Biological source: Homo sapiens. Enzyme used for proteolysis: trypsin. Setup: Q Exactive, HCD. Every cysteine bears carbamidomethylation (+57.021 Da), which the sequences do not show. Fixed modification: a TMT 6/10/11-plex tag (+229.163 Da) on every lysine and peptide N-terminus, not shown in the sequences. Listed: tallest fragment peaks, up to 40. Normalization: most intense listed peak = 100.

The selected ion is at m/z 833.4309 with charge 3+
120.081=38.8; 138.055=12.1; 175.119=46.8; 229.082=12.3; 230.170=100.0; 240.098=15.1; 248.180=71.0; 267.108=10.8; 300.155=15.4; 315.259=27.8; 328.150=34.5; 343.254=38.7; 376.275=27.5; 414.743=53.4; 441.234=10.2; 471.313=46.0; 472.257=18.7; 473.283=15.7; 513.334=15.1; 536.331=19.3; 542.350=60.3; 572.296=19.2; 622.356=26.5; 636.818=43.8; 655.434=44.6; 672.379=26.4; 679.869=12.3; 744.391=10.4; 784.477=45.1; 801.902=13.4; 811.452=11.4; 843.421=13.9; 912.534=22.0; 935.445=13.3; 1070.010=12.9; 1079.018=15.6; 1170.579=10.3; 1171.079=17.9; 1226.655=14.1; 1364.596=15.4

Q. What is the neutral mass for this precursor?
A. M = (m/z − 1.00728) × 3 = 2497.271 Da.

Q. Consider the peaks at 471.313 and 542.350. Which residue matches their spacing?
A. A gap of 71.037 fits alanine (A), residue mass 71.037.

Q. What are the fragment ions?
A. 175.119 (y1), 473.283 (y4), 672.379 (y6), 414.743 (y7++), 472.257 (y8++), 572.296 (y10++), 636.818 (y11++), 343.254 (b1), 471.313 (b2), 542.350 (b3), 655.434 (b4), 784.477 (b5), 912.534 (b6), 1226.655 (b9), 811.452 (y7-NH3), 1070.010 (y19-NH3++), 315.259 (a1), 230.170 (whole tag)

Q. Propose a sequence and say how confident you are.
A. IQALQ[+0.9840]QQADEAEDRAQGLQR (98%)

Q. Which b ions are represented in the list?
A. b1, b2, b3, b4, b5, b6 and b9.